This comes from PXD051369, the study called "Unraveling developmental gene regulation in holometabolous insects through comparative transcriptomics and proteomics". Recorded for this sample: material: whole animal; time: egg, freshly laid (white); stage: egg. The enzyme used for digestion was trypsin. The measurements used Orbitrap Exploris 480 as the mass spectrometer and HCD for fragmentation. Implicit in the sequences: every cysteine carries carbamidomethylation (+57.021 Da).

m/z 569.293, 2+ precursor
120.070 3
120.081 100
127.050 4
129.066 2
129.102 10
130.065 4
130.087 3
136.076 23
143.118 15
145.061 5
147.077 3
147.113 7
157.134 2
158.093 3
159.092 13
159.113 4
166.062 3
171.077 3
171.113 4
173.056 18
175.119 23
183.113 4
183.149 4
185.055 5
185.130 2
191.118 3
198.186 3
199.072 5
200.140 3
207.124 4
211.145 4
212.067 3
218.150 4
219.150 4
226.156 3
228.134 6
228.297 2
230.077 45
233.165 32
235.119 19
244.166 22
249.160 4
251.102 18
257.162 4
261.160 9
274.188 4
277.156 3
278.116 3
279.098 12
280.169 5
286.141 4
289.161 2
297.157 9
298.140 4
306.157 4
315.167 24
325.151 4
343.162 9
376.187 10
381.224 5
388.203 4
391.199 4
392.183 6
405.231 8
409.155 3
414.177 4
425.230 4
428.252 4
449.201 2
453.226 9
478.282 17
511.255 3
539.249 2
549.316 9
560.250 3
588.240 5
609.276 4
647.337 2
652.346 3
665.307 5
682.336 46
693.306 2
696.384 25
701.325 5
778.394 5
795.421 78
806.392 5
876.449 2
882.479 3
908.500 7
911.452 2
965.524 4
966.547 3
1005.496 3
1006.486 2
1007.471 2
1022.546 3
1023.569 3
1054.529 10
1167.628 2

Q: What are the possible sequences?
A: N(deam)GGILNYMVR, probability 99%

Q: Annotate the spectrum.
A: 175.119 (y1), 274.188 (y2), 405.231 (y3), 682.336 (y5), 795.421 (y6), 908.500 (y7), 965.524 (y8), 1022.546 (y9), 173.056 (b2), 230.077 (b3), 343.162 (b4), 158.093 (y1-17), 257.162 (y2-17), 388.203 (y3-17), 665.307 (y5-17), 778.394 (y6-17), 212.067 (b3-18), 325.151 (b4-18), 145.061 (a2), 315.167 (a4), 228.134 (int. GGI), 391.199 (int. LNY), 409.155 (int. NYM), 136.076 (Imm-Y)

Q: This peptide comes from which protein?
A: Cytoplasmic aconitate hydratase (A0A8R1WGX6), residues 880 to 889; it is shared, with other genes numbering 1.

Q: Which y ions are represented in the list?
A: y1, y2, y3, y5, y6, y7, y8 and y9.

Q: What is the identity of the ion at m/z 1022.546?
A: The ion observed at m/z 1022.546 is y9. It represents the last 9 residues (GGILNYMVR), charge 1+.